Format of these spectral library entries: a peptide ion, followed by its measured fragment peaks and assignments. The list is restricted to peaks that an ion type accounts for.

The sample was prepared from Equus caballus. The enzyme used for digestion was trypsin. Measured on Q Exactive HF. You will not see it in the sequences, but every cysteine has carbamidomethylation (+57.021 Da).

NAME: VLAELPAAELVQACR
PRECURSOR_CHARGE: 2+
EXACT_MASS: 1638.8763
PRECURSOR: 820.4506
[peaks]
133.04/3 C(cam) immonium
141.10/5 internal-PA-CO
157.13/13 internal-LA-CO
158.09/4 y1-NH3
169.10/4 internal-PA
173.09/4 internal-AE-CO
175.12/19 y1
185.13/19 internal-LA
185.17/24 a2
201.09/20 internal-AE
213.16/35 b2
215.14/5 internal-EL-CO
228.13/4 internal-VQ
240.13/3 internal-PAA
243.13/9 internal-EL
272.13/3 internal-AAE
284.20/13 b3
314.17/26 internal-LAE
369.18/10 internal-PAAE
413.24/16 b4
427.26/3 internal-LAEL
482.26/8 internal-PAAEL
534.25/3 y4
581.33/3 internal-PAAELV
633.31/4 y5
746.40/10 y6
875.44/6 y7
946.48/8 y8
1017.51/5 y9
1114.57/100 y10
1227.65/12 y11
1427.72/4 y13
Certainty: high

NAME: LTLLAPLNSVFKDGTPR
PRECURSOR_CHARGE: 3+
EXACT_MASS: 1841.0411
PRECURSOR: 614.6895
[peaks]
158.09/19 y1-NH3
175.12/86 y1
187.14/67 a2
197.13/71 b2-H2O
215.14/100 b2
310.21/57 b3-H2O
325.19/41 internal-PLN
430.24/85 y4
545.27/61 y5
673.37/17 y6
820.43/58 y7
919.50/15 y8
1120.58/19 y10
1330.72/13 y12
Certainty: high

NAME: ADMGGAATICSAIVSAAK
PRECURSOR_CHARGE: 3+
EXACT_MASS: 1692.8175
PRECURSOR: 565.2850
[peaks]
130.09/77 y1-NH3
133.04/45 C(cam) immonium
147.11/100 y1
159.08/13 a2
186.09/12 internal-GGA
187.07/25 b2
201.12/29 y2-NH3
218.15/34 y2
226.12/48 internal-AAT-H2O
240.14/13 internal-VSA-H2O
244.13/34 internal-AAT
257.13/11 internal-GGAA
258.15/11 internal-VSA
319.11/11 internal-CSA
371.23/9 internal-SAIV
376.22/57 y4
475.29/43 y5
503.19/11 b6
588.37/31 y6
659.41/23 y7
746.44/27 y8
906.47/41 y9
Certainty: fairly high

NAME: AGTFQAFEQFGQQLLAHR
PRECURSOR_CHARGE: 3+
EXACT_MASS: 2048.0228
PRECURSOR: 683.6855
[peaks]
175.12/100 y1
212.10/48 b3-H2O
230.11/27 b3
312.18/29 y2
333.16/9 internal-QFG
347.17/9 internal-FQA
359.17/11 b4-H2O
383.22/60 y3
496.30/48 y4
609.39/40 y5
720.42/10 y6-NH3
737.44/28 y6
865.50/10 y7
922.53/71 y8
1052.57/9 y9-NH3
1069.59/45 y9
1197.65/8 y10
1198.65/8 y10 isotope
1326.69/8 y11
Certainty: high